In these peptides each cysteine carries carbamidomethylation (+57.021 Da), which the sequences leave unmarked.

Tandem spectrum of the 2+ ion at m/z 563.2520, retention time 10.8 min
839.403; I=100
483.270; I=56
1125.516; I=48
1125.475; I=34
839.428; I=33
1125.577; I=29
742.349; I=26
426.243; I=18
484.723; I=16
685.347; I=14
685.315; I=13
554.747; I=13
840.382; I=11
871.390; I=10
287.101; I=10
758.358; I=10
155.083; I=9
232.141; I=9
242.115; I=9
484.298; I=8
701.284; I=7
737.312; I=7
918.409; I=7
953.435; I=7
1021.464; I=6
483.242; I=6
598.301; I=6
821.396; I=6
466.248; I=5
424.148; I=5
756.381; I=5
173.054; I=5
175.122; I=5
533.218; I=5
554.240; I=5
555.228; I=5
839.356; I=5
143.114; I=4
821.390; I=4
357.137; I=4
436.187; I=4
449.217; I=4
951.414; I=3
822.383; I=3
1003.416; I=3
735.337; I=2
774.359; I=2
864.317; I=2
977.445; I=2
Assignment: DGNPGSDGPPGR (confidence 0.99)
PTMs: none | Molecular formula: C44H68N16O19 | Monoisotopic mass: 1124.4847 Da | Error: +4.2 ppm | Explained intensity: 50% | Organism: Mus musculus | Precursor neutral mass: 1124.489 Da | Order taken from the database: D1-G2
Peak identities: int. PG 155.08 | b2 173.05 | y1 175.12 | y2 232.14 | int. PGS 242.12 | b3 287.10 | b5-NH3 424.15 | y4 426.24 | y5-NH3 466.25 | y5 483.27 | precursor-H2O²⁺ 554.24 | precursor-NH3²⁺ 554.75 | y6 598.30 | y7 685.32 | y8 742.35 | y9-H2O 821.39 | y9-NH3 822.38 | y9 839.40 | y10 953.44

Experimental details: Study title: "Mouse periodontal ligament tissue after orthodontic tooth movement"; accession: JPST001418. The biological source of the sample is Mus musculus. The study profiles the extracellular matrix proteome of mouse molar periodontal ligament and how it changes under mechanical loading. Orthodontic tooth movement was induced with a coil spring for 14 days, the contralateral molar served as control, and the mesial (compression) and distal (tension) sides of the ligament were laser-microdissected and analysed separately. Recorded for this sample: strain: C57BL/6J; material: periodontal ligament, distal side (tension); treatment: none (contralateral control molar); time: 14 days. Enzyme used for proteolysis: trypsin. Mass spectrometer used: TripleTOF 5600.